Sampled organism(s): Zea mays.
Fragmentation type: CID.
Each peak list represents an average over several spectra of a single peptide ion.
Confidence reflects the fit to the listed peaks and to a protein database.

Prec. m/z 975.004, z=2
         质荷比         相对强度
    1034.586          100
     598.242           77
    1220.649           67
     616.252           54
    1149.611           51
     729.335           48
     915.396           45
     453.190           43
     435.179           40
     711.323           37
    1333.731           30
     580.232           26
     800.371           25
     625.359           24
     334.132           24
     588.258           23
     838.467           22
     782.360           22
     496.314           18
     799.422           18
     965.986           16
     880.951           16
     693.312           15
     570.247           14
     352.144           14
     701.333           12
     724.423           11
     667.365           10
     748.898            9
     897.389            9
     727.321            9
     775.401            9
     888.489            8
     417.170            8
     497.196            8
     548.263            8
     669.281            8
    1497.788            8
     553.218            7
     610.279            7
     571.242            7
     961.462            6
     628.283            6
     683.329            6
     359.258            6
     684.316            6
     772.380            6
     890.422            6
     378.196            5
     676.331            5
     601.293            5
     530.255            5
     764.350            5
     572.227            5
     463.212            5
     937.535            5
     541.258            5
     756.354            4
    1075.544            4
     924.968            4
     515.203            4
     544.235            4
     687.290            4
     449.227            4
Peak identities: y3 = 359.258, y4 = 496.314, y5 = 625.359, y6 = 724.423, y7 = 838.467, y8 = 937.535, y9 = 1034.586, y10 = 1149.611, y11 = 1220.649, y12 = 1333.731, y12++ = 667.365, y13++ = 748.898, y14++ = 799.422, y15++ = 880.951, b3 = 352.144, b4 = 453.190, b5 = 616.252, b6 = 729.335, b7 = 800.371, b8 = 915.396, b3-H2O = 334.132, b4-H2O = 435.179, b5-H2O = 598.242, b6-H2O = 711.323, b7-H2O = 782.360, b8-H2O = 897.389, a5 = 588.258, a6 = 701.333, a7 = 772.380, precursor-H2O++ = 965.986, internal TYI = 378.196, internal TYIA = 449.227, internal YIAD = 463.212, internal SYTY = 515.203, internal YTYI = 541.258, internal PVNVEH = 676.331
Proposed peptides:
  TSYTYIADPVNVEHVLK (very strong)
PTMs: none | Molecular formula: C89H137N21O28 | Monoisotopic mass: 1947.9942 Da | Bond coverage: 13 of 16 | Stretches of unproven order: T1-S2, V15-K17